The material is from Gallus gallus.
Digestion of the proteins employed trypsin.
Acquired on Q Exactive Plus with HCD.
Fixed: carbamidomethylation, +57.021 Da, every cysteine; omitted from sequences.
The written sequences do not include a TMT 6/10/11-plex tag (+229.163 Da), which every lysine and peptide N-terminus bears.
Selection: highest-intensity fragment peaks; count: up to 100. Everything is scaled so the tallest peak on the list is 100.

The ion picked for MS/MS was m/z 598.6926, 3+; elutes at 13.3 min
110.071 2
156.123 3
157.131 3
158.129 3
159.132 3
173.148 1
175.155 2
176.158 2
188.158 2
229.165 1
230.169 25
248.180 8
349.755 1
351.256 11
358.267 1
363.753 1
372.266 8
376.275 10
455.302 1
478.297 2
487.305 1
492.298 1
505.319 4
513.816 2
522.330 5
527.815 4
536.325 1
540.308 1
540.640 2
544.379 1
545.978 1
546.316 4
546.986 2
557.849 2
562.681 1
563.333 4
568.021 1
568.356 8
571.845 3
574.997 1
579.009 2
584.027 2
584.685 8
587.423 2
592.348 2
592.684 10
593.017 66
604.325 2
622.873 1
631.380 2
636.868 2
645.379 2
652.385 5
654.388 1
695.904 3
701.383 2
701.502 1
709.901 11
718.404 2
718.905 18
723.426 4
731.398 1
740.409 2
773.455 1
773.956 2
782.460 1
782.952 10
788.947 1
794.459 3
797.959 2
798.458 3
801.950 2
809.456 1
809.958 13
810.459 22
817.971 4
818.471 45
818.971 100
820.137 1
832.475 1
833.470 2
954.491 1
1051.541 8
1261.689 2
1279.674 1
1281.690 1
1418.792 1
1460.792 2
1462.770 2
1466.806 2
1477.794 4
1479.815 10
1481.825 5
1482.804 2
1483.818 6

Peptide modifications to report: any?
No reportable modification.

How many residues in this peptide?
Number of residues: 9.

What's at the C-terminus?
K (lysine).

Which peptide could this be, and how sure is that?
1. KRPCAAFEK (near certain, 99%)

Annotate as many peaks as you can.
prec-NH3 3+ (593.017), tag ion (230.169), b8 2+ (709.901), prec-H2O 3+ (592.684), y1 (376.275), y7 (1051.541), b2 2+ (372.266), y3 (652.385), b6-NH3 2+ (563.333), y4 (723.426), b5-NH3 2+ (527.815), y2 (505.319), y5 (794.459), b6 2+ (571.845), b8-NH3 2+ (701.383), y8 2+ (604.325), b7 2+ (645.379), b7-NH3 2+ (636.868), b1 (587.423), b2-NH3 2+ (363.753), b5 2+ (536.325), b4-NH3 2+ (492.298), y6 (954.491), y2-H2O (487.305), b8 (1418.792), y1-H2O (358.267)

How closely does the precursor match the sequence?
theoretical_mz=598.6936; error=-1.7 ppm.